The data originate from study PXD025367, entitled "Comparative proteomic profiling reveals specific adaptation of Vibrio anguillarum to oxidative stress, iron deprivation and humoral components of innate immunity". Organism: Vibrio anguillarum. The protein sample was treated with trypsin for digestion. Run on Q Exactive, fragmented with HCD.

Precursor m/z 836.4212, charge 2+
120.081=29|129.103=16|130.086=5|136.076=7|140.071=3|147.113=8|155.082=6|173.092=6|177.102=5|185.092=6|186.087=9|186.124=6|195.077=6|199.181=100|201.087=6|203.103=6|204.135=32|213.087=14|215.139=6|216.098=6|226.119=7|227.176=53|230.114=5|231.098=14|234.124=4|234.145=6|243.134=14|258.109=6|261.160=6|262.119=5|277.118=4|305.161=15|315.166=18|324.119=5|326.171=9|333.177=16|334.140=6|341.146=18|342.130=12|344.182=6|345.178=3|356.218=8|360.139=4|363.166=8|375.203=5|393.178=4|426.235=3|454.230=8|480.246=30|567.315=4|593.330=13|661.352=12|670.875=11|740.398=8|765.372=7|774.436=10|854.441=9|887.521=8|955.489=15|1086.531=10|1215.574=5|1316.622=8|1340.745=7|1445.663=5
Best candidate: LLETEMTNFLFEGK
Match confidence: 0.99
Modifications: none
Chemical formula: C76H118N16O24S
Calculated mass: 1670.8226 Da
Precursor mass error: +3.2 ppm
Share of listed intensity explained: 73%
Cleavages seen: 12 of 13
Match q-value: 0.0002
Organism: Vibrio anguillarum
Observed mass: 1670.828 Da
Order taken from the database: none
Matched peaks:
ion	m/z
y1	147.113
y2	204.135
y3	333.177
y4	480.246
y5	593.330
y6	740.398
y7	854.441
y8	955.489
y9	1086.531
y10	1215.574
y11	1316.622
y12	1445.663
b2	227.176
b3	356.218
y1-H2O	129.103
y1-NH3	130.086
y2-H2O	186.124
y3-H2O	315.166
a2	199.181
int ET-CO	203.103
int ET-H2O	213.087
int LE-CO	215.139
int TN	216.098
int ET	231.098
int NF-CO	234.124
int LE	243.134
int FL	261.160
int NF	262.119
int FE	277.118
int LET-H2O	326.171
int FEG	334.140
int ETE-H2O	342.130
int LET	344.182
int ETE	360.139
int TNF	363.166
int NFL	375.203
imm. F	120.081
Probably co-isolated: AGGFPGADIILGQIESK [z=2] - b3 186.087, y2 234.145, y6 661.352, y7 774.436, y8 887.521, y13 1340.745